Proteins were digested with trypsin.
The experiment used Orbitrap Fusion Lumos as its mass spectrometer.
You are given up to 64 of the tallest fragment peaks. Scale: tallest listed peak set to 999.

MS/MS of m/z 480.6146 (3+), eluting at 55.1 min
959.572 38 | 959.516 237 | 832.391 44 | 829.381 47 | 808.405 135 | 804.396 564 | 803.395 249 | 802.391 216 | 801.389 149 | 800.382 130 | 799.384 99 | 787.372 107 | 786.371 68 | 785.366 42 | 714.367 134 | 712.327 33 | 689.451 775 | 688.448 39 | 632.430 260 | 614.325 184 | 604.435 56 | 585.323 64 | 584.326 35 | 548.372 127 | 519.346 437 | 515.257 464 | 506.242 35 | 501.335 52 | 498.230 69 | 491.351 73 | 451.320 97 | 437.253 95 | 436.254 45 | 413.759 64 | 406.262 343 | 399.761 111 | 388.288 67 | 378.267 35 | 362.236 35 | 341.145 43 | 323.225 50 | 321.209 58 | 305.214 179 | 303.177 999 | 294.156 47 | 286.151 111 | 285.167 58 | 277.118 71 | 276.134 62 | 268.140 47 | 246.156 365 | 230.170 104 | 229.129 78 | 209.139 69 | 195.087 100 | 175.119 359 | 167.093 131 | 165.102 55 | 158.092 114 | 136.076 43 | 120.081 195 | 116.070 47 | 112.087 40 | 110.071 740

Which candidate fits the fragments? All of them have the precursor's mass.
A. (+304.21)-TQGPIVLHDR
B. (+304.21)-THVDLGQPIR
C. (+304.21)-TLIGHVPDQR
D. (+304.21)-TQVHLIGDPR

(+304.21)-TLIGHVPDQR, labeled C.

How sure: confident, 99%
Interpreted peaks:
immonium H: 110.071
immonium R-NH3: 112.087
y1-NH3: 158.092
GH-CO internal: 167.093
y1: 175.119
GH internal: 195.087
y2-H2O: 285.167
y2-NH3: 286.151
GHV internal: 294.156
y2: 303.177
intact tag: 305.214
PDQ internal: 341.145
a1: 378.267
b1: 406.262
b5^2: 413.759
a2: 491.351
y4-NH3: 498.230
b2-H2O: 501.335
y4: 515.257
b2: 519.346
a3: 604.435
y5: 614.325
b3: 632.430
b4: 689.451
y7: 808.405